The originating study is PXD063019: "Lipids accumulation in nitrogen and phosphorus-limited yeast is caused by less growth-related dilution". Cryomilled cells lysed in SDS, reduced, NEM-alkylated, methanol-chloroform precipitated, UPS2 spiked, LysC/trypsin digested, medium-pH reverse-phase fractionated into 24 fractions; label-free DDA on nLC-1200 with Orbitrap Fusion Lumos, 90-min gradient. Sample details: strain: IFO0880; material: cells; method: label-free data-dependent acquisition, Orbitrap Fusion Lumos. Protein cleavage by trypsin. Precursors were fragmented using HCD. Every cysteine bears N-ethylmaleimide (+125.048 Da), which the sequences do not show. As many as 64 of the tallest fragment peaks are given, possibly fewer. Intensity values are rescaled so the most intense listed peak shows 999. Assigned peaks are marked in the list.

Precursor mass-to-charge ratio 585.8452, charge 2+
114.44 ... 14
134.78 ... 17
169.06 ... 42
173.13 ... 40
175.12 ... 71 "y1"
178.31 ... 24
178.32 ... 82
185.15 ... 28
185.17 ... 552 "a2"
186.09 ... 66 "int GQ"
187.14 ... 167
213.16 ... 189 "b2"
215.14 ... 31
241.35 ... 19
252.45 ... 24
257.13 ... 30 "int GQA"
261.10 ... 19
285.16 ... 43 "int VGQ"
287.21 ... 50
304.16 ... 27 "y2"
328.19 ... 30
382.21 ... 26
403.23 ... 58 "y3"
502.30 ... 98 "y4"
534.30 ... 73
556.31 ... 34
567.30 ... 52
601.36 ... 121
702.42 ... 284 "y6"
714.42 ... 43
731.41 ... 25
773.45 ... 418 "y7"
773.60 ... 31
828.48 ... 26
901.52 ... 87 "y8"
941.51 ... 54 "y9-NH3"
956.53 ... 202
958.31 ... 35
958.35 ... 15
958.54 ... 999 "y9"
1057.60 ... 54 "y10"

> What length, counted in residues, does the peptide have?
Length: 11 residues.

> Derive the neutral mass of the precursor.
1169.676 Da, calculated as (m/z − 1.00728) × 2.

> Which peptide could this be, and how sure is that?
LVGQATVVVER [0.99]

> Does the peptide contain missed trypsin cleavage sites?
Zero.

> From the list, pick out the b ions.
b2.

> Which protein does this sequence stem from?
Glucosamine 6-phosphate N-acetyltransferase (AAT19DRAFT_12475, A0A2T0AGC7, Rhodotorula toruloides), residues 89 to 99 (shared; other genes: 3).